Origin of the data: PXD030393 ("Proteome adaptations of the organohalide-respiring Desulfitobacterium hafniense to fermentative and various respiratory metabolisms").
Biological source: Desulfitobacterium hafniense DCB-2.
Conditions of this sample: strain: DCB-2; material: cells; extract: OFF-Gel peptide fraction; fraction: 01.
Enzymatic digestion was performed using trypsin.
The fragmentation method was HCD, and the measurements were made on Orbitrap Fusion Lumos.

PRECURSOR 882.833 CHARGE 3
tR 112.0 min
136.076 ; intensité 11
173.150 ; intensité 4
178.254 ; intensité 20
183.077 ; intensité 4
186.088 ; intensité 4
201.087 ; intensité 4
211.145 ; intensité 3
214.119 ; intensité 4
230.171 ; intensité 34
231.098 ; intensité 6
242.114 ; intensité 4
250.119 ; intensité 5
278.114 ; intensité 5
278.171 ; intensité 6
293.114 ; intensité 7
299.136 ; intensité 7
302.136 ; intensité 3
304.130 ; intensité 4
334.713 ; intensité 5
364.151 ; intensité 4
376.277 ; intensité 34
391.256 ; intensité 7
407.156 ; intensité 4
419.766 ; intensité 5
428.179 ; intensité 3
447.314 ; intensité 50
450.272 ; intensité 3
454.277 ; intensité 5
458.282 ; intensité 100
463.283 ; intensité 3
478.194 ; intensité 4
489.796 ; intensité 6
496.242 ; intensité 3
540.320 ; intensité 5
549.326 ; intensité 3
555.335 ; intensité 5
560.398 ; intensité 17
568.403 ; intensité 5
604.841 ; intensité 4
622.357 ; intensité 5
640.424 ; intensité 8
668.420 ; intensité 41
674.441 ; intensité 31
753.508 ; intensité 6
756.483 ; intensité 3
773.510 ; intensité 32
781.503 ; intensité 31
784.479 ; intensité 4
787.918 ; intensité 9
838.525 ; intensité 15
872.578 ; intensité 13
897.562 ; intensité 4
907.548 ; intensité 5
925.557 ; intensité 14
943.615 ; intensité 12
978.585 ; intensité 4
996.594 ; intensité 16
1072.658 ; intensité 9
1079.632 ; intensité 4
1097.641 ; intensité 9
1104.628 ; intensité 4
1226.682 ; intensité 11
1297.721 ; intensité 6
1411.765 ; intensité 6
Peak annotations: y1 376.28; y2 447.31; y3 560.40; y4 674.44; y5 773.51; y6 872.58; y7 943.62; y8 1072.66; b1 458.28; b2 555.34; b2++ 278.17; b3 668.42; b3++ 334.71; b4 781.50; b4++ 391.26; b5 838.53; b5++ 419.77; b6 925.56; b6++ 463.28; b7 996.59; b8 1097.64; b8++ 549.33; b9 1226.68; b10 1297.72; b11 1411.77; b12++ 787.92; y5-NH3 756.48; b6-H2O 907.55; b6-H2O++ 454.28; b7-H2O 978.59; b7-H2O++ 489.80; b8-H2O 1079.63; b8-H2O++ 540.32; b9-H2O++ 604.84; a3 640.42; a4 753.51; a6 897.56; EA-H2O internal 183.08; AN internal 186.09; EA internal 201.09; PL internal 211.15; VN internal 214.12; TE internal 231.10; NY-CO internal 250.12; NY internal 278.11; YE internal 293.11; ATE internal 302.14; YEA internal 364.15; NYE internal 407.16; EANY internal 478.19; immonium Y 136.08; cleaved tag 230.17
Call: [TMT6plex]-K[Succinyl]PLIGSATEANYEAVVNLAK[TMT6plex]
Estimated confidence: 90%
Elemental formula: C113[13C]8H198N26[15N]2O37; Theoretical neutral mass: 2645.4682 Da; Matched intensity: 91%; Bonds covered: 19 of 19; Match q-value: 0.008; Protein: CO dehydrogenase/acetyl-CoA synthase delta subunit, TIM barrel (Dhaf_2796, B8FXA1); Organism: Desulfitobacterium hafniense; Precursor neutral mass: 2645.477 Da